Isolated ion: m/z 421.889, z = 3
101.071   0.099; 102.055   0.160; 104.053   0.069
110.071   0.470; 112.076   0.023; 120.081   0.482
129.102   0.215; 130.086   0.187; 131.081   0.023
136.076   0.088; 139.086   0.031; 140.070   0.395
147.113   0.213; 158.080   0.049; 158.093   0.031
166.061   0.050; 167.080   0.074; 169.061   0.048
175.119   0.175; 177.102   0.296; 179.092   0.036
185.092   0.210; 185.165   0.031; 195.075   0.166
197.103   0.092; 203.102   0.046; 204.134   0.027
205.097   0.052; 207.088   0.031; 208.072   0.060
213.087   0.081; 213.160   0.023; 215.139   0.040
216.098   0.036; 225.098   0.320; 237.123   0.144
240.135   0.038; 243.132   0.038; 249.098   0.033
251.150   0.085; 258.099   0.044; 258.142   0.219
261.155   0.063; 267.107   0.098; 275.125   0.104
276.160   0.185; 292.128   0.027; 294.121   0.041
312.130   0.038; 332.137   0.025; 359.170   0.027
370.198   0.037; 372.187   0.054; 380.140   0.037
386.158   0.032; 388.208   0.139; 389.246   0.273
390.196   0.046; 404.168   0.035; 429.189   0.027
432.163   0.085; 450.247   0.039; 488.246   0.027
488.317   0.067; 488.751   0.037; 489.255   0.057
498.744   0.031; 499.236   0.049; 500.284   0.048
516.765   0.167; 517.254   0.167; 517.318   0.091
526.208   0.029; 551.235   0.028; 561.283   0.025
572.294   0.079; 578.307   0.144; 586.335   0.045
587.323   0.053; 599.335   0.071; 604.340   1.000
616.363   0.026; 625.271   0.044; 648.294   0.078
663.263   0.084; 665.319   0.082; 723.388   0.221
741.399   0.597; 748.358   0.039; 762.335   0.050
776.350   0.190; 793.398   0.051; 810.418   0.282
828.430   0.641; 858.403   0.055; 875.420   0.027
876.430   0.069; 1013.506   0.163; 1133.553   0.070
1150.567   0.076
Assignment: IHHEMQVLEK (prob. 0.99)
Mods: none
Formula: C55H90N16O16S
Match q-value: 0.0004
Measured neutral mass: 1262.645 Da
Stretches of unproven order: none
Interpreted peaks:
101.071 → Q immonium
102.055 → E immonium
104.053 → M immonium
110.071 → H immonium
129.102 → y1-H2O
130.086 → y1-NH3
147.113 → y1
251.150 → b2
258.142 → y2-H2O
276.160 → y2
370.198 → b3-H2O
386.158 → int HHE-H2O
388.208 → b3
389.246 → y3
404.168 → int HHE
488.317 → y4
489.255 → a4
498.744 → y8-NH3 2+
499.236 → b4-H2O
517.254 → b4
526.208 → int HEMQ
599.335 → y5-NH3
616.363 → y5
648.294 → b5
748.358 → a6
776.350 → b6
858.403 → b7-NH3
875.420 → b7
1013.506 → y8
1133.553 → y9-NH3
1150.567 → y9

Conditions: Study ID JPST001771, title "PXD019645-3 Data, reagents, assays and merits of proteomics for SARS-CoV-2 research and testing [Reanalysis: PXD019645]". The sample: material: cells. Cleaved with trypsin. The mass spectrometer used for acquisition was Orbitrap Fusion Lumos.